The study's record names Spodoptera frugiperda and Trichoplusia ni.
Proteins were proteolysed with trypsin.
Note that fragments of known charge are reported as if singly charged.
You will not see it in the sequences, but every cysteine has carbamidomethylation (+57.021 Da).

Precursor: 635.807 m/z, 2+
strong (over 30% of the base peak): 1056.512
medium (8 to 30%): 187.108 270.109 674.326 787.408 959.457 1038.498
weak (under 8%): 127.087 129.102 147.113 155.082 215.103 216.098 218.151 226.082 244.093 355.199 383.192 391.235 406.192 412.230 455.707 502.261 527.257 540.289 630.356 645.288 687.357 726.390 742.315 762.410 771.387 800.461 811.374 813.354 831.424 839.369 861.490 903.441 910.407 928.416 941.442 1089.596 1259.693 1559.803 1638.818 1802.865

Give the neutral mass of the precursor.
Take the m/z, subtract 1.00728, multiply what remains by 2, and you get 1269.599 Da.

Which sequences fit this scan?
1) DVPGDIFDGHAK - confident, 99%

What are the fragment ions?
y10 1056.512, y9 959.457, y6 674.326, a2 187.108, int(PGD) 270.109, y7 787.408, y10-H2O 1038.498, y4 412.230, y5 527.257, int(PG) 155.082, int(PGDI) 383.192, int(PGDIFD) 645.288, y2 218.151, b2 215.103, y1 147.113, int(PG-CO) 127.087, y1-H2O 129.102, y9-H2O 941.442

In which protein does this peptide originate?
Glucose-6-phosphate 1-dehydrogenase (LOC113501060, A0A7E5WBQ7, Trichoplusia ni), residues 354 to 365.

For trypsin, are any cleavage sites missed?
None present.

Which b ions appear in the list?
b2.